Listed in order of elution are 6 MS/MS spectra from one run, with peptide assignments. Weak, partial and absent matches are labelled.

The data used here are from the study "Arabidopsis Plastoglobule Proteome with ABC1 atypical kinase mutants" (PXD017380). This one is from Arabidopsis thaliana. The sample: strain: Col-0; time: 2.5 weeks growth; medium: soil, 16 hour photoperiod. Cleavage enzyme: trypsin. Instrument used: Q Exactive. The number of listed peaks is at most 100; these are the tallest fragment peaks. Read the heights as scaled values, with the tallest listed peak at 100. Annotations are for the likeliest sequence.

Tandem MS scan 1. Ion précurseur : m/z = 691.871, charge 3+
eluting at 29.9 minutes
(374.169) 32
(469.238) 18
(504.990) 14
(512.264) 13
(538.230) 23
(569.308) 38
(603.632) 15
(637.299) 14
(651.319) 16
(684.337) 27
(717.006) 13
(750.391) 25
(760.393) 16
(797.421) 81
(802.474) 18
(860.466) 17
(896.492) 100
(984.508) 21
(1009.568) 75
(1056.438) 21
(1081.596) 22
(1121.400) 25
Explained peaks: -
Proposed peptide: no peptide assigned

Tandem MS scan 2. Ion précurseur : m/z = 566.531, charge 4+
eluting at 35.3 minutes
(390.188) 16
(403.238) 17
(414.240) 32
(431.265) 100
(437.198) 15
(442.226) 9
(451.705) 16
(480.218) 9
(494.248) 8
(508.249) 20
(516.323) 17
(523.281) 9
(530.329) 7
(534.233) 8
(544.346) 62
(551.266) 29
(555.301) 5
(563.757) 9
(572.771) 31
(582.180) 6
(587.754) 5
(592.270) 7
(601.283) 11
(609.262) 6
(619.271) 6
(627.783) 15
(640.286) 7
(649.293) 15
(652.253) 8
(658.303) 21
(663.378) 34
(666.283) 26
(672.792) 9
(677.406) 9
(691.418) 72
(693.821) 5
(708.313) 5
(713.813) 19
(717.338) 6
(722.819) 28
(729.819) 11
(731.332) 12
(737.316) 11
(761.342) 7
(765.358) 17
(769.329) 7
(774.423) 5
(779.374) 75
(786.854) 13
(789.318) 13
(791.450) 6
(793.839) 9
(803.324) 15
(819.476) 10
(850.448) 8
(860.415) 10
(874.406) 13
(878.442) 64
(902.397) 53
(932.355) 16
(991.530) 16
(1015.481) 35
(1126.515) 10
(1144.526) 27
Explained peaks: -
Proposed peptide: not identified

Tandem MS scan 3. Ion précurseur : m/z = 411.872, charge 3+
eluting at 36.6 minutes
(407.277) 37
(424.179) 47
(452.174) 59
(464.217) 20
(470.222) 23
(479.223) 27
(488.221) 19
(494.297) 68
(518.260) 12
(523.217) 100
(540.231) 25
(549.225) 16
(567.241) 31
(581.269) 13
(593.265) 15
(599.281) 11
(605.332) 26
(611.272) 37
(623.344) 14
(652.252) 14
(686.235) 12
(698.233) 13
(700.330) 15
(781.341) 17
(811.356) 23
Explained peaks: -
Proposed peptide: unidentified

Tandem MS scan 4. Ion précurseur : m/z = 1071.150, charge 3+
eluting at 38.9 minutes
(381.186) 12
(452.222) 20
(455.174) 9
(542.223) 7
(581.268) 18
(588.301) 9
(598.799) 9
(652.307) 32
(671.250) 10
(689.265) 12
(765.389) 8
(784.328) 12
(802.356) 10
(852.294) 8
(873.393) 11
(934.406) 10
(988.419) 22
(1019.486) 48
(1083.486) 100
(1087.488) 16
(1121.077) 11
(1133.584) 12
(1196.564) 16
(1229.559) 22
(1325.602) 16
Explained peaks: 381.19 (y_3), 452.22 (y_4), 455.17 (b_4-H2O), 542.22 (b_5-H2O), 581.27 (y_5), 588.30 (y_6-CH4SO), 598.80 (y_11^2), 652.31 (y_6), 671.25 (b_6-H2O), 689.27 (b_6), 765.39 (y_7), 784.33 (b_7-H2O), 802.36 (b_7), 873.39 (b_8), 988.42 (b_9), 1019.49 (y_10-CH4SO), 1083.49 (y_10), 1087.49 (b_10), 1196.56 (y_11), 1229.56 (b_12), 1325.60 (y_12)
Proposed peptide: EVEDSELADVAAVSAGNNDEIGNM(ox)IAEAM(ox)SK [90%]
Modifications: oxidation on M24 and oxidation on M29; Molecular formula: C129H211N35O56S2; Explained intensity: 91%; Taxon: Arabidopsis thaliana

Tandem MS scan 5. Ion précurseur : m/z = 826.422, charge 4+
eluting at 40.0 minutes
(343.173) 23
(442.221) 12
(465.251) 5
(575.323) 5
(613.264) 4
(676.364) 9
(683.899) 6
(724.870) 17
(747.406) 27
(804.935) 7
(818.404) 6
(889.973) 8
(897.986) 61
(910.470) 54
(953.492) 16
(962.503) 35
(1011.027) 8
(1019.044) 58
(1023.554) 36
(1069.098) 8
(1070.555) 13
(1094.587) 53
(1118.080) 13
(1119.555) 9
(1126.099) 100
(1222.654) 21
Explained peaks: -
Proposed peptide: none found

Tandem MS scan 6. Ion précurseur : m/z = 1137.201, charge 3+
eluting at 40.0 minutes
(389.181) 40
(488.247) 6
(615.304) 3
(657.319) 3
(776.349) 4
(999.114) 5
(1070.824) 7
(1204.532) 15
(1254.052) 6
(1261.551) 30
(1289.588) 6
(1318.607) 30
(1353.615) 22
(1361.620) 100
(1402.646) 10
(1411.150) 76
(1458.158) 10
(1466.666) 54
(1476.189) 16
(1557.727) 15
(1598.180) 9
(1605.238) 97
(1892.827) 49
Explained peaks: -
Proposed peptide: no confident match